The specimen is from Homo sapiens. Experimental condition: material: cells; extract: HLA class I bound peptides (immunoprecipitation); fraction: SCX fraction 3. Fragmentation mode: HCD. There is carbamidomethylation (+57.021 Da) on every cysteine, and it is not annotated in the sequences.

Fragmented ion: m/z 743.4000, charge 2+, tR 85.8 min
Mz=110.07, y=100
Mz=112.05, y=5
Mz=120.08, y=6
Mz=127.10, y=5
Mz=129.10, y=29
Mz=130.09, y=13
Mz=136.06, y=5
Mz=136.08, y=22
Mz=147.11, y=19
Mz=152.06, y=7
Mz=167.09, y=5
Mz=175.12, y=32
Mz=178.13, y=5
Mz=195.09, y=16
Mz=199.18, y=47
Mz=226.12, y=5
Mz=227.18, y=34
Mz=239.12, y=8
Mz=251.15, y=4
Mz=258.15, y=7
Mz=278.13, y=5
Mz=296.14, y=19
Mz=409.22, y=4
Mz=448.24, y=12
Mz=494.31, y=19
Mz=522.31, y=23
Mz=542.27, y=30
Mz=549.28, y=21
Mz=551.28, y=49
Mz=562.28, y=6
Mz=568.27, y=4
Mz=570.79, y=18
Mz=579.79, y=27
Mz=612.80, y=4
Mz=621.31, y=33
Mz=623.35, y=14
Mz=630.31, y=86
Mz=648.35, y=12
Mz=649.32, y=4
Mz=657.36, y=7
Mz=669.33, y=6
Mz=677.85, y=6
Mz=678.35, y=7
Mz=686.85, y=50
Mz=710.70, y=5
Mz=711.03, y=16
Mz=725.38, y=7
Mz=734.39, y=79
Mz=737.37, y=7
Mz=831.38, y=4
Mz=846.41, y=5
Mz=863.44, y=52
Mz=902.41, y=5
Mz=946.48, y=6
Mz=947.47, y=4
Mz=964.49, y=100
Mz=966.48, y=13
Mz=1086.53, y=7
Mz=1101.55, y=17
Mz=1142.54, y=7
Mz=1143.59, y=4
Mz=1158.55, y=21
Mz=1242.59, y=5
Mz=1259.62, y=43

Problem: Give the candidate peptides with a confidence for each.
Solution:
* ILTGHTQSVTCLR, confident, 99%

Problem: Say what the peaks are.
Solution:
110.07,imm H
964.49,y8+
630.31,y11++
734.39,precursor-H2O++
863.44,y7+
686.85,y12++
551.28,y9++
199.18,a2+
1259.62,y11+
227.18,b2+
621.31,y11-H2O++
175.12,y1+
542.27,y9-H2O++
579.79,y10++
522.31,b5+
549.28,y4+
296.14,internal-TGH
494.31,a5+
570.79,y10-H2O++
1101.55,y9+
195.09,internal-GH
623.35,b6+
448.24,y3+
648.35,y5+
239.12,internal-HT
678.35,y12-NH3++
677.85,y12-H2O++
946.48,y8-H2O+
278.13,internal-TGH-H2O
167.09,internal-GH-CO
846.41,y7-NH3+
1242.59,y11-NH3+
947.47,y8-NH3+
409.22,internal-LTGH

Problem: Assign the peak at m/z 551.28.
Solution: m/z 551.28: y9++, the last 9 residues (HTQSVTCLR), charge 2+.

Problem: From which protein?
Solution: Notchless protein homolog 1 (NLE1, Q9NVX2), residues 241 to 253.

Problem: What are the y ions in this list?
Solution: y1, y3, y4, y5, y7, y8, y9, y10, y11 and y12.